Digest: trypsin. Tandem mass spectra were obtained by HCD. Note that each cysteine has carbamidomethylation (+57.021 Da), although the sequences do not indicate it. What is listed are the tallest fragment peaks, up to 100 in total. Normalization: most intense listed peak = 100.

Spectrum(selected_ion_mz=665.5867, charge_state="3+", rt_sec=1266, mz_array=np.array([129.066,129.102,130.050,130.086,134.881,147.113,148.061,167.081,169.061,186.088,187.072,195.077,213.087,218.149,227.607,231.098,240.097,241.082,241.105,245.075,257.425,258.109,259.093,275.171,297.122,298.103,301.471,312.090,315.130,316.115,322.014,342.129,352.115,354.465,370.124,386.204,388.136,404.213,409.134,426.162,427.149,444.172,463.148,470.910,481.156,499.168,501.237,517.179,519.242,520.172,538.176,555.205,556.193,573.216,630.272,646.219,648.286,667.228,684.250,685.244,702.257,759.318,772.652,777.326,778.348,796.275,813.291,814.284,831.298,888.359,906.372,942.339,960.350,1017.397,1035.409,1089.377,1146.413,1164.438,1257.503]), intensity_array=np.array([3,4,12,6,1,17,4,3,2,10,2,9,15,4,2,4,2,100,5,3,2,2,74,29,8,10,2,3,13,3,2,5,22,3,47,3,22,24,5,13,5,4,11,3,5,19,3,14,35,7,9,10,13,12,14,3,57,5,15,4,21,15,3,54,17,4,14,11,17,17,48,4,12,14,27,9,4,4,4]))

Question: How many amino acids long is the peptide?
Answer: Residue count: 17.

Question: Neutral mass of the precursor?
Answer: 1993.738 Da, from (m/z − 1.00728) × 3.

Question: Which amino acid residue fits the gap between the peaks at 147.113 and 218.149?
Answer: A difference of 71.036 is observed; it matches alanine (A), residue mass 71.037.

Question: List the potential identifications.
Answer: EEEEGQEEEEEEDEGAK, probability 99%

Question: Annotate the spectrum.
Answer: 241.082 -> b2-H2O; 259.093 -> b2; 648.286 -> y6; 777.326 -> y7; 906.372 -> y8; 370.124 -> b3-H2O; 519.242 -> y5; 275.171 -> y3; 1035.409 -> y9; 404.213 -> y4; 388.136 -> b3; 702.257 -> b6; 499.168 -> b4-H2O; 831.298 -> b7; 888.359 -> y8-H2O; 147.113 -> y1; 684.250 -> b6-H2O; 759.318 -> y7-H2O; 1017.397 -> y9-H2O; 517.179 -> b4; 813.291 -> b7-H2O; 630.272 -> y6-H2O; 556.193 -> b5-H2O; 315.130 -> internal EGQ; 960.350 -> b8; 814.284 -> b7-NH3; 298.103 -> internal EEG-H2O; 186.088 -> internal GQ; 1089.377 -> b9; 297.122 -> internal EGQ-H2O; 130.086 -> y1-NH3; 218.149 -> y2; 1164.438 -> y10; 231.098 -> a2; 444.172 -> internal EEGQ; 942.339 -> b8-H2O; 129.102 -> y1-H2O; 501.237 -> y5-H2O; 386.204 -> y4-H2O; 316.115 -> internal EEG; 245.075 -> internal ED; 129.066 -> internal GA; 258.109 -> internal QE; 169.061 -> internal EG-H2O; 240.097 -> internal QE-H2O; 187.072 -> internal EG